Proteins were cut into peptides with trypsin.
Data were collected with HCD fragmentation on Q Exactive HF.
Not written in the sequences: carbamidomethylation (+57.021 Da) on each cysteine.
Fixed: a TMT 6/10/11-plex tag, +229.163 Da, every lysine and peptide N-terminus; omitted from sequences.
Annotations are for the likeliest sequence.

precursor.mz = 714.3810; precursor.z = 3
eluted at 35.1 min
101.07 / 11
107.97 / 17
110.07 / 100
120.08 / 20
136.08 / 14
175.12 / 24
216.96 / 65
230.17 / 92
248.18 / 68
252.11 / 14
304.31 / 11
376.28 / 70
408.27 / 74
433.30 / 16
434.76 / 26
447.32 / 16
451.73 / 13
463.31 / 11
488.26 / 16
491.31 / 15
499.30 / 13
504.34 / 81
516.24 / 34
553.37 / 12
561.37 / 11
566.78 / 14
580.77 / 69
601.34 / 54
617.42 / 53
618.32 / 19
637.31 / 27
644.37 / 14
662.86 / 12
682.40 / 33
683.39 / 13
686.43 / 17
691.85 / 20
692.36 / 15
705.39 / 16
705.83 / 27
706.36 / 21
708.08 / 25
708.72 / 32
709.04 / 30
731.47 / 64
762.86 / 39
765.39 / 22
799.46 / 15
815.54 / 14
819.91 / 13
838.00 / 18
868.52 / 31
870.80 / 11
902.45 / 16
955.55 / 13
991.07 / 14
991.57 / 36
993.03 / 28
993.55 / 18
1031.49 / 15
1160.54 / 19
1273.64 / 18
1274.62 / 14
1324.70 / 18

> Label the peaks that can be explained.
{"110.07": "imm(H)", "230.17": "cleaved tag", "504.34": "y(3)", "376.28": "y(1)", "580.77": "b(8)^2", "731.47": "y(5)", "617.42": "y(4)", "762.86": "b(11)^2", "516.24": "b(7)^2", "708.72": "p-NH3^3", "868.52": "y(6)", "705.83": "b(10)^2", "637.31": "b(9)^2", "434.76": "y(6)^2", "765.39": "b(5)", "120.08": "imm(F)", "618.32": "b(4)", "1160.54": "b(8)", "1273.64": "b(9)", "447.32": "y(2)", "902.45": "b(6)", "1031.49": "b(7)", "491.31": "y(7)^2", "252.11": "int HN", "451.73": "b(6)^2"}

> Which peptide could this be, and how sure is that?
AGMEFHEELHNLGAK
Match confidence: secure, 99%
Next best: none

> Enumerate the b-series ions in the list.
b4, b5, b6, b7, b8, b9, b10 and b11.

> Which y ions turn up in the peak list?
y1, y2, y3, y4, y5, y6 and y7.

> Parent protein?
Inactive phospholipase C-like protein 1 (Plcl1, Q62688), residues 999 to 1013.

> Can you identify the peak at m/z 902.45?
m/z 902.45 is b(6): the first 6 residues (AGMEFH), charge 1+.